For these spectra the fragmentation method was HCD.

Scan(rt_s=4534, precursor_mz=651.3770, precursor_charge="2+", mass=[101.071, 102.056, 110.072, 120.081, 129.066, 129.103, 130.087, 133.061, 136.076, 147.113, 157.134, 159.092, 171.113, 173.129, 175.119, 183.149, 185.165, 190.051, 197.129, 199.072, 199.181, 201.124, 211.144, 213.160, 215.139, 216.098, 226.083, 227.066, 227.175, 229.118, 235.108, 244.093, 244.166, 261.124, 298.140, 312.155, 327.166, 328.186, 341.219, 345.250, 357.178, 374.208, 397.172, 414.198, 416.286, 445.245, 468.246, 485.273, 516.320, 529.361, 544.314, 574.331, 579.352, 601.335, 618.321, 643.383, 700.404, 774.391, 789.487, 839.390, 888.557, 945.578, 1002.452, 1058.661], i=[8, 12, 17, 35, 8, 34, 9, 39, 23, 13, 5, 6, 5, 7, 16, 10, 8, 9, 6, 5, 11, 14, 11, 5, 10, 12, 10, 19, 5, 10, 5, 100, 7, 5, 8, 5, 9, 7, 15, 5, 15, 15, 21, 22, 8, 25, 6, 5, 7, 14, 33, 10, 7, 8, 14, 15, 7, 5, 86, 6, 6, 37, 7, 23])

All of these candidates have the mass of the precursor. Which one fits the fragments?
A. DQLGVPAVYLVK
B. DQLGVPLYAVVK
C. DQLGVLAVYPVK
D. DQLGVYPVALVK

Choose B, DQLGVPLYAVVK. Count the b and y ions that match: 8 for A, 11 for B, 8 for C and 9 for D.

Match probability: 99%
Peak labels: imm Q 101.071, y1-H2O 129.103, y1-NH3 130.087, imm Y 136.076, y1 147.113, int. LG 171.113, int. PL-CO 183.149, int. VP 197.129, int. PL 211.144, a2 216.098, b2-H2O 226.083, b2-NH3 227.066, int. YA 235.108, b2 244.093, y3 345.250, b3 357.178, int. PLY 374.208, b4-NH3 397.172, b4 414.198, y4 416.286, int. PLYA 445.245, int. PLYAV 544.314, y5 579.352, int. PLYAVV 643.383, y7 789.487, y8 888.557, y9 945.578, y10 1058.661